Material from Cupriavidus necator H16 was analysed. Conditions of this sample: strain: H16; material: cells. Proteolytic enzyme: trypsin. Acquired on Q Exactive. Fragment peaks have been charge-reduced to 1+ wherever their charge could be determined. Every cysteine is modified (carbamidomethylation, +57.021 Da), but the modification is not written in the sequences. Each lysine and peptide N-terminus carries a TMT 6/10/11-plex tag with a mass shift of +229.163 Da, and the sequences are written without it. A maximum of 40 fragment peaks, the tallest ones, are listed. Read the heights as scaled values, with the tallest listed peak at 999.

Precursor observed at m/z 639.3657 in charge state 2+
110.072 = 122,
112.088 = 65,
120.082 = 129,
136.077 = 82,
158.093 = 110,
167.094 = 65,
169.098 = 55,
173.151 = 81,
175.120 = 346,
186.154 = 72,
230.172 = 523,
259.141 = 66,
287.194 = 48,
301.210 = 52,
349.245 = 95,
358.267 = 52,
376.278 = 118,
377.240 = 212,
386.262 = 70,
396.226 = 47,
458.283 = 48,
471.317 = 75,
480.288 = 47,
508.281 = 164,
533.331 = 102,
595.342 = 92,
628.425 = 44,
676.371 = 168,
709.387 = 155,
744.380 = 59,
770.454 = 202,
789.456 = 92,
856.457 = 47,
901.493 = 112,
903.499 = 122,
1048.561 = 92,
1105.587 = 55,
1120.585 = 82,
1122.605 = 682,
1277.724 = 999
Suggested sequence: FMPALNVTR, probability 99%
PTMs: only the fixed ones | Chemical formula: C55[13C]4H97N14[15N]O14S | Theoretical neutral mass: 1276.7165 Da | Error: +0.3 ppm | Matched intensity: 60% | Bonds covered: 6 of 8 | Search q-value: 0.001 | Protein match: Acetylornithine aminotransferase (argD, Q0K7C1) | Protein positions: 369-377 | Measured neutral mass: 1276.717 Da
Labelled peaks:
mz,ion
1277.724,precursor
230.172,tag ion
175.120,y(1)
377.240,b(1)
770.454,y(7)
676.371,b(4)
508.281,b(2)
120.082,F immonium
903.499,b(6)
901.493,y(8)
158.093,y(1)-17
349.245,a(1)
789.456,b(5)
259.141,y(2)-17
112.088,R-17 immonium
480.288,a(2)
396.226,int PALN